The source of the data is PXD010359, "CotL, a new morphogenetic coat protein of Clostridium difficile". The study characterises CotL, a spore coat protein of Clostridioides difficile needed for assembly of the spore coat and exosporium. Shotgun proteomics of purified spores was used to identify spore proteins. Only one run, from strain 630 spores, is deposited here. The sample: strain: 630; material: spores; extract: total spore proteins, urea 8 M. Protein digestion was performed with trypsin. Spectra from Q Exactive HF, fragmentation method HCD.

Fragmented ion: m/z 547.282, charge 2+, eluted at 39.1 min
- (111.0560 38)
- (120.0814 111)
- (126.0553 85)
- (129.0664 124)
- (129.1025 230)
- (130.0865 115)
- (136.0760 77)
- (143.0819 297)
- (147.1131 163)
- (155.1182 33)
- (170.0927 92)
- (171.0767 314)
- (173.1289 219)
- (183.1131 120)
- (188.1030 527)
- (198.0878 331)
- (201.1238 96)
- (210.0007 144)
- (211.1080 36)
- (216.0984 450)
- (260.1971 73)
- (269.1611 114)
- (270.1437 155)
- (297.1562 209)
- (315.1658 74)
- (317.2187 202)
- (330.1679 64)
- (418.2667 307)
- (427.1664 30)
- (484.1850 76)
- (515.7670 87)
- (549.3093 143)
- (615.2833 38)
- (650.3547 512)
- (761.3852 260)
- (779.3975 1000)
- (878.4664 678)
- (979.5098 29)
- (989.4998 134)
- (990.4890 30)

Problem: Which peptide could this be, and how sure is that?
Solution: NTVETMTGLK 99%

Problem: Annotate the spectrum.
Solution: 129.10 [y1-H2O] | 130.09 [y1-NH3] | 147.11 [y1] | 173.13 [internal-TV-CO] | 183.11 [internal-TV-H2O] | 188.10 [a2] | 198.09 [b2-H2O] | 201.12 [internal-TV] | 216.10 [b2] | 260.20 [y2] | 297.16 [b3-H2O] | 315.17 [b3] | 317.22 [y3] | 330.17 [internal-TVE] | 418.27 [y4] | 549.31 [y5] | 650.35 [y6] | 761.39 [y7-H2O] | 779.40 [y7] | 878.47 [y8] | 979.51 [y9]

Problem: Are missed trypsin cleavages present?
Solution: The peptide contains none.

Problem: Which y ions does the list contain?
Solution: y1, y2, y3, y4, y5, y6, y7, y8 and y9.

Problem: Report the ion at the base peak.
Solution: Ion y7 is the peak at m/z 779.3975: the last 7 residues (ETMTGLK), charge 1+.